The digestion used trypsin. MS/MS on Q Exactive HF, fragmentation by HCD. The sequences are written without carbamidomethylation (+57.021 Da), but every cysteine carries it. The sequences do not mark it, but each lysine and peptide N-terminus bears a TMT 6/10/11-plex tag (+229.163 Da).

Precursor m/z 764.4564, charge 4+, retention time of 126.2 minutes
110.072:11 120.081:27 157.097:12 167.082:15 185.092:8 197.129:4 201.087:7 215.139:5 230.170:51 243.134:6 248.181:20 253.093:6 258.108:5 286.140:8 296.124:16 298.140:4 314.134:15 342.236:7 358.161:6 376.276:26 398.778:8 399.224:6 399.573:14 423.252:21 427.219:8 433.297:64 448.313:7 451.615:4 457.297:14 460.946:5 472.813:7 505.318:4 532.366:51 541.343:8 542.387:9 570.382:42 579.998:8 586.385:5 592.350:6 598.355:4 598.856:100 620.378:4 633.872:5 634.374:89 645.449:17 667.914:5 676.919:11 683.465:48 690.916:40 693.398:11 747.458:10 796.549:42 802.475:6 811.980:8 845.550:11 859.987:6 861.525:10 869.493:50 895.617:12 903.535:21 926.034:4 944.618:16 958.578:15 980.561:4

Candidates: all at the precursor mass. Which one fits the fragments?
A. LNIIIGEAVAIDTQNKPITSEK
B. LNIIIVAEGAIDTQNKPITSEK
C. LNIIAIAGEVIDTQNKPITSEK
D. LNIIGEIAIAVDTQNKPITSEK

B, LNIIIVAEGAIDTQNKPITSEK.

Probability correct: 99%
Interpreted peaks:
| m/z | ion |
|---|---|
| 376.28 | y1 +K |
| 505.32 | y2 +E |
| 592.35 | y3 +S |
| 693.40 | y4 +T |
| 903.54 | y6 +PI |
| 802.48 | y10++ |
| 859.99 | y11++ +D |
| 980.56 | y14++ +GAI |
| 457.30 | b2 +LN |
| 570.38 | b3 +I |
| 683.47 | b4 +I |
| 796.55 | b5 +I |
| 895.62 | b6 +V |
| 542.39 | a3 |
| 258.11 | AEG internal |
| 399.22 | PITS internal |
| 230.17 | tag ion |